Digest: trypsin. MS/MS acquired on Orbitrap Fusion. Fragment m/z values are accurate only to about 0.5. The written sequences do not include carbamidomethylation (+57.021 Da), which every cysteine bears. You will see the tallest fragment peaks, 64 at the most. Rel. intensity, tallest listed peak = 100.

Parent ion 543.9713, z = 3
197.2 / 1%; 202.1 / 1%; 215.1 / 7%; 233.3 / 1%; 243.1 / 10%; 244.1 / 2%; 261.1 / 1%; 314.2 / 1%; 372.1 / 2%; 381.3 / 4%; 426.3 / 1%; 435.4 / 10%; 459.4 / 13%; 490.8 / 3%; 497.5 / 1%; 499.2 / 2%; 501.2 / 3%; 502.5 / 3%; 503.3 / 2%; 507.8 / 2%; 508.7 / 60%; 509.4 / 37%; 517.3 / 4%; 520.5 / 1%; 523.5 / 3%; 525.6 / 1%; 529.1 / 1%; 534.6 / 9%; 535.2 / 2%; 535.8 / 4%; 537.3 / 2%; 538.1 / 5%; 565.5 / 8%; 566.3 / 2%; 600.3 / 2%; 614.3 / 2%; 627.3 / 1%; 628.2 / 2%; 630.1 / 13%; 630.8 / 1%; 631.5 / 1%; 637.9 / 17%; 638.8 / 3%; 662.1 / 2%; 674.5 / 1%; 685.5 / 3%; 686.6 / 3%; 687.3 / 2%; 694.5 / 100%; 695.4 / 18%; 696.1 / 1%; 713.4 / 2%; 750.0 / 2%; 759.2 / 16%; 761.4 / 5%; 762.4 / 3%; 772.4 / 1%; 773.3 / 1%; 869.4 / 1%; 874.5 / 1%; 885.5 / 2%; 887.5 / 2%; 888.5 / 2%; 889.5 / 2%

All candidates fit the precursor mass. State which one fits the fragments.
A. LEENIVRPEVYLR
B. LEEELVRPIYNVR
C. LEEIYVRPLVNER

B: LEEELVRPIYNVR.

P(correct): 99%
Identified fragments: y6 = 761.4, y6^2 = 381.3, y7^2 = 459.4, y8^2 = 508.7, y9^2 = 565.5, y10^2 = 630.1, y11^2 = 694.5, y12^2 = 759.2, b2 = 243.1, b3 = 372.1, b4 = 501.2, b5 = 614.3, b7^2 = 435.4, y12-H2O^2 = 750.0, a2 = 215.1, parent-H2O^3 = 538.1, y6 isotope = 762.4